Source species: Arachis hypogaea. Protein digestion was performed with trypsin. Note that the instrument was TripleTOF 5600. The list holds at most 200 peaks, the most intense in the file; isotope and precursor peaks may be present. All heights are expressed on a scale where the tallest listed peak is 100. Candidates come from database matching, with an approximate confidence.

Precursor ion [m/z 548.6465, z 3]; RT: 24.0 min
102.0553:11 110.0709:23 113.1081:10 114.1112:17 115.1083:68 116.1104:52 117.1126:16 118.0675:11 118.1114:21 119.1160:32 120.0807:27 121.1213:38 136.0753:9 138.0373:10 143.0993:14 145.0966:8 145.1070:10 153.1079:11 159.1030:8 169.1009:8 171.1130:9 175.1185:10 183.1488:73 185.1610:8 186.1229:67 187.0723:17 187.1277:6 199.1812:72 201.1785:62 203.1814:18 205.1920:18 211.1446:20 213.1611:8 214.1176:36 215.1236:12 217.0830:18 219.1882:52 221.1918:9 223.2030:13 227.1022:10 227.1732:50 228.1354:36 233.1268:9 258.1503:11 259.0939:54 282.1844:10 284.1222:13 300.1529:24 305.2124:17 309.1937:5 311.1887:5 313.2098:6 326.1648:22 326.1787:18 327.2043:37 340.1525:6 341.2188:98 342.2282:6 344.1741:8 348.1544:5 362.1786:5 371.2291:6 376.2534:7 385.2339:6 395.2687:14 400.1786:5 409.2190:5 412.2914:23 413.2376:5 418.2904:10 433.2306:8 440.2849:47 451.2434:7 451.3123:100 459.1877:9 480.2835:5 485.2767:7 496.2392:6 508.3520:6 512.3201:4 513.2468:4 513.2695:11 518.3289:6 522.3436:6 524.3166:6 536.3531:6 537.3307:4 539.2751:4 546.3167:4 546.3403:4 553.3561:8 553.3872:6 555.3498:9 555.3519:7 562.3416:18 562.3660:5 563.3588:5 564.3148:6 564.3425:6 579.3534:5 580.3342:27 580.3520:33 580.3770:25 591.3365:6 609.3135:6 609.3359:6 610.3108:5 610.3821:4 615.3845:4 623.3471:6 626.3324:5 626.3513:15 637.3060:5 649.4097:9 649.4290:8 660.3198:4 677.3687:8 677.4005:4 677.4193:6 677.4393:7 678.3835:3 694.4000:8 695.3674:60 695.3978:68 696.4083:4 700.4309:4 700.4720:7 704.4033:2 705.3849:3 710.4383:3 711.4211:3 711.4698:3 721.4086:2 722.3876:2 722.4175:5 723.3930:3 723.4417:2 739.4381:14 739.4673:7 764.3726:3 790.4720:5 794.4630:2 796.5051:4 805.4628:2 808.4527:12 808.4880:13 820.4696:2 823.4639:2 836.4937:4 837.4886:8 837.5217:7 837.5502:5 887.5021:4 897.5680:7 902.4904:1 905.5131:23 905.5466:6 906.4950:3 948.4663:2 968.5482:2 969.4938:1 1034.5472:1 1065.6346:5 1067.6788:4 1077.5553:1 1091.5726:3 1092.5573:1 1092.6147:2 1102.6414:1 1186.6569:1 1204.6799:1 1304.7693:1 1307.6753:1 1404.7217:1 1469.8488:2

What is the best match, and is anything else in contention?
1. IINVIGEPIDEK(itraq8), probability 99%

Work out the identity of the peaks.
102.0553 -> imm(E), 113.1081 -> reporter, 114.1112 -> reporter, 115.1083 -> reporter, 116.1104 -> reporter, 117.1126 -> reporter, 118.1114 -> reporter, 119.1160 -> reporter, 121.1213 -> reporter, 199.1812 -> a(2), 227.1732 -> b(2), 284.1222 -> internal GEP, 300.1529 -> internal IGE, 305.2124 -> tag ion, 313.2098 -> a(3), 326.1648 -> internal PID, 327.2043 -> internal INV, 341.2188 -> b(3), 342.2282 -> b(3) iso1, 412.2914 -> a(4), 440.2849 -> b(4), 451.3123 -> y(1), 536.3531 -> b(5)-NH3, 553.3561 -> b(5), 562.3416 -> y(2)-H2O, 580.3520 -> y(2), 610.3821 -> b(6), 677.3687 -> y(3)-H2O, 678.3835 -> y(3)-NH3, 695.3978 -> y(3), 696.4083 -> y(3) iso1, 721.4086 -> b(7)-H2O, 722.4175 -> b(7)-NH3, 739.4381 -> b(7), 790.4720 -> y(4)-H2O, 808.4880 -> y(4), 836.4937 -> b(8), 887.5021 -> y(5)-H2O, 905.5131 -> y(5), 1034.5472 -> y(6), 1091.5726 -> y(7), 1186.6569 -> y(8)-H2O, 1204.6799 -> y(8)

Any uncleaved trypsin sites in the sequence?
There are none.

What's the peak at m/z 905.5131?
For m/z 905.5131, the assignment is y(5): the last 5 residues (PIDEK), charge 1+.

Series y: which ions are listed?
y1, y2, y3, y4, y5, y6, y7 and y8.

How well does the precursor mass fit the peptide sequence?
Calculated m/z 548.6556 implies an error of -16.5 ppm.